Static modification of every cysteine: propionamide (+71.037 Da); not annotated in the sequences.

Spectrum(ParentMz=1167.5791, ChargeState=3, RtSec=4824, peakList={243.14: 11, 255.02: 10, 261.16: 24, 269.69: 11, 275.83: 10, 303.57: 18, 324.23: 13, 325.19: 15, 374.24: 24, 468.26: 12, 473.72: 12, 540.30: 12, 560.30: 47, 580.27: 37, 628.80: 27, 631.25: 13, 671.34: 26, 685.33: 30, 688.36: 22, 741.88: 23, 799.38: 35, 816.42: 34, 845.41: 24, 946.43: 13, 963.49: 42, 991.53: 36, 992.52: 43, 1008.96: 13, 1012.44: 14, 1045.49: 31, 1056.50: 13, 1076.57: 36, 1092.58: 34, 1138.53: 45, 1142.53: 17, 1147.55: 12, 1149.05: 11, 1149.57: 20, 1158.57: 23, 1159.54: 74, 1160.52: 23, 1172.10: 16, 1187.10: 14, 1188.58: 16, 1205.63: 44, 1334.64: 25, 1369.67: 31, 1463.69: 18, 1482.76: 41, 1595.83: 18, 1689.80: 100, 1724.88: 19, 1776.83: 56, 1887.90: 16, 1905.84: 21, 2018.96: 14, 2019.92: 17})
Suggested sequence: DSENKGPAFVNPLILESPEEEELFQQGELNK
P(correct): 0.99
Monoisotopic mass: 3499.6995 Da
Mass error: +4.6 ppm
Explained intensity: 66%
Cleavages seen: 19 of 30
Protein match: Acyl-coenzyme A thioesterase 9, mitochondrial (ACOT9, Q3SWX2)
Location: 205-235
Species: Bos taurus
Measured neutral mass: 3499.715 Da
Identified fragments: y4-18^2 at 243.14; y2 at 261.16; int. PLI at 324.23; int. NPL at 325.19; y3 at 374.24; b9^2 at 473.72; y5 at 560.30; b11^2 at 580.27; b12^2 at 628.80; y6-17 at 671.34; b13^2 at 685.33; y6 at 688.36; b14^2 at 741.88; y7 at 816.42; y14^2 at 845.41; b9 at 946.43; y8 at 963.49; b10 at 1045.49; y9 at 1076.57; b11-17 at 1142.53; b11 at 1159.54; y10-17 at 1188.58; y10 at 1205.63; y11 at 1334.64; b13 at 1369.67; y12 at 1463.69; b14 at 1482.76; b15 at 1595.83; y14 at 1689.80; b16 at 1724.88; y15 at 1776.83; y17 at 2018.96

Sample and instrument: Organism: Bos taurus. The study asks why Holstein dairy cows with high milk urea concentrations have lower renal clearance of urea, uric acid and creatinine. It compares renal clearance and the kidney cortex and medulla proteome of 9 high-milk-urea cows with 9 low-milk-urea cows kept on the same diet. Conditions of this sample: strain: German Holstein; material: kidney cortex and medulla; medium: total mixed ration, 15% crude protein. Proteolytic enzyme: trypsin. Mass spectrometer: Q Exactive HF.